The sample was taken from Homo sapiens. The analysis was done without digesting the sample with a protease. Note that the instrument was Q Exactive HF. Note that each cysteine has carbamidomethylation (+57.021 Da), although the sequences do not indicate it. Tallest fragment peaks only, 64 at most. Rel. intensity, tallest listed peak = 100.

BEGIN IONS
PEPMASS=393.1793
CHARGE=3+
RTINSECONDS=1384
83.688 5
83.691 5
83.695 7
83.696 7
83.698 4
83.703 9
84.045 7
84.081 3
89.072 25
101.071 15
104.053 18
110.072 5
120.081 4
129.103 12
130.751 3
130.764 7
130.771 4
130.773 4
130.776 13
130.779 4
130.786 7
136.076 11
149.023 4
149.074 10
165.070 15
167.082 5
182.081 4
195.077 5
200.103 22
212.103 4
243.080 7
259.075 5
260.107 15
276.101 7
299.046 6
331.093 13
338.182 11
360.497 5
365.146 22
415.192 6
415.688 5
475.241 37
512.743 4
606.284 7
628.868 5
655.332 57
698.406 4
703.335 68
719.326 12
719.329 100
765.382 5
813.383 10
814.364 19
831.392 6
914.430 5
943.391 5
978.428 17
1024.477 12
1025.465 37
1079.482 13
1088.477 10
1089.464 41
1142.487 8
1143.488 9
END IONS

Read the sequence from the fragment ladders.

The precursor at m/z 393.1793 with charge 3+ has a neutral mass of 1176.516 Da.

The y-ion series, read from the C-terminus, with a start of 19.018 (water plus a proton):
y1 182.081: +163.063 = Y
y2 338.182: +156.101 = R
y3 475.241: +137.059 = H
y4 606.284: +131.043 = M
y5 703.335: +97.051 = P
y6 831.392: +128.057 = Q
y7 978.428: +147.036 = M(+15.99)
Step from the last y ion to MH+: 199.10 = tentatively A + Q, order unknown

These singly charged ions give only part of the sequence: <gap 199.10>M[Oxidation]QPMHRY.

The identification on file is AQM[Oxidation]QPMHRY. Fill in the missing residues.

199.10 = AQ (calculated 199.096)
Total: 1176.517 Da calculated, 1176.516 Da from the precursor.

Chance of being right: 0.99
Ion assignments: 84.045 = Q-NH3 immonium, 101.071 = Q immonium, 104.053 = M immonium, 110.072 = H immonium, 136.076 = Y immonium, 182.081 = y1, 200.103 = b2, 338.182 = y2, 475.241 = y3, 606.284 = y4, 703.335 = y5, 814.364 = y6-NH3, 831.392 = y6, 914.430 = y7-CH4SO, 978.428 = y7, 1089.464 = y8-NH3